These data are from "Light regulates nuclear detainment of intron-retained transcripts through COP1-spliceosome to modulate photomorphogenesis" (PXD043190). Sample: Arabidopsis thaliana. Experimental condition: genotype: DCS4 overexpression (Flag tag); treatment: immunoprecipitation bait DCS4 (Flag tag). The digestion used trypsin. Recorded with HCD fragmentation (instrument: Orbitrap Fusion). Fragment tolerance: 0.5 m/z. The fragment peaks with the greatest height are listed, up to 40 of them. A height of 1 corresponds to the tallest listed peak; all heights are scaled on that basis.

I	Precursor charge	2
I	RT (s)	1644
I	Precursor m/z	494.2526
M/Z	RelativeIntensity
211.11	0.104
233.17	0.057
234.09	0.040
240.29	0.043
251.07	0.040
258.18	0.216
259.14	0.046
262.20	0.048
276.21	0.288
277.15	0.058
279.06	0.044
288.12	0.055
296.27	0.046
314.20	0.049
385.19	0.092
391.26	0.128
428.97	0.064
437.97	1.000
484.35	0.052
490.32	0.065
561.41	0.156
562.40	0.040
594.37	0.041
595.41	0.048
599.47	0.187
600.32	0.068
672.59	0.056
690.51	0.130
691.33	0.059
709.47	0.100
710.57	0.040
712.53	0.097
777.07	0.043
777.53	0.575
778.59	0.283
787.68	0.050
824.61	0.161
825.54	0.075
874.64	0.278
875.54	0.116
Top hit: LPSEAVDEK (confidence 0.99)
Modified residues: none
Formula: C42H70N10O17
Cleavages seen: 7 of 8
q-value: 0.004
Measured neutral mass: 986.491 Da
Residues the ladder does not order: E8-K9
Ions assigned:
211.11: b2
258.18: y2-18
276.21: y2
391.26: y3
437.97: y8(2+)
490.32: y4
561.41: y5
562.40: y5+i
690.51: y6
691.33: y6+i
712.53: b7
777.53: y7
778.59: y7+i
874.64: y8
875.54: y8+i